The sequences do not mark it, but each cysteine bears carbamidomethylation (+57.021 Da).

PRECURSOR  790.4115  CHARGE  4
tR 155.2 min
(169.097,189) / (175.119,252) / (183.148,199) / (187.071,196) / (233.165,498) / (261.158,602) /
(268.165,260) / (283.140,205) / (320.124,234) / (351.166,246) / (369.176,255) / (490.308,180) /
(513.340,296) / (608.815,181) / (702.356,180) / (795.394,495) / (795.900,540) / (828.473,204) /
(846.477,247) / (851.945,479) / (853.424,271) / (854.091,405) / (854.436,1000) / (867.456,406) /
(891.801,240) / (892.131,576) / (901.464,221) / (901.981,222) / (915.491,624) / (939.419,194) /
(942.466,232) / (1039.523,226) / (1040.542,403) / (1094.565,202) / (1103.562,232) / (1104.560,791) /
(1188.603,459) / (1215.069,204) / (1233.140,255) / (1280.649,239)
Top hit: EGVTVLPSGLQFEVLSTGEGAKPSREDTVR, probability 0.90
Monoisotopic mass: 3157.6255 Da
Matched intensity: 39%
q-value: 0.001
Measured neutral mass: 3157.617 Da
Order not fixed by the main ion series: E1-G2, V3-V5, P7-S8, G9-L10, F12-E13, S16-V29
Matched peaks:
y1 175.119
y15 2+ 795.394
y16 2+ 851.945
y17 2+ 901.464
y19 2+ 1039.523
y20 2+ 1103.562
y22 2+ 1188.603
y24 2+ 1280.649
y24 3+ 854.091
y25 3+ 891.801
b2 187.071
y8-NH3 942.466
y20-H2O 2+ 1094.565
b4-H2O 369.176
y15 2+ isotope 795.900
y25 3+ isotope 892.131

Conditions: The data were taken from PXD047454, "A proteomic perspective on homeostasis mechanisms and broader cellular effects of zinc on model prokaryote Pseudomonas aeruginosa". Source organism: Pseudomonas aeruginosa PAO1. Sample conditions: material: cells; medium: M9 minimal medium; time: 16 h (mid-log phase). Enzymatic digestion was performed using trypsin. For these measurements the instrument was Q Exactive.